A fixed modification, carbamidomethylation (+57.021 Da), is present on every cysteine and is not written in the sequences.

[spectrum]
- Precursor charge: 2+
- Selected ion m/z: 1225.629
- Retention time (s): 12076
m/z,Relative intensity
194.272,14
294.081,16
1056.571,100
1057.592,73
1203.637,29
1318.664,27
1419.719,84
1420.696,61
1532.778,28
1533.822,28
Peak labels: y11 (1056.571), y12 +F (1203.637), y13 +D (1318.664), y14 +T (1419.719)
Putative peptide: LADFGVDSLITDFPGLASATLGNR - possible
Neutral mass: 2449.243 Da

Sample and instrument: Source species: Pseudomonas aeruginosa PAO1. Conditions of this sample: material: cells; medium: M9 minimal medium; time: 16 h (mid-log phase). Protease for the digest: trypsin. Mass spectrometer: Q Exactive.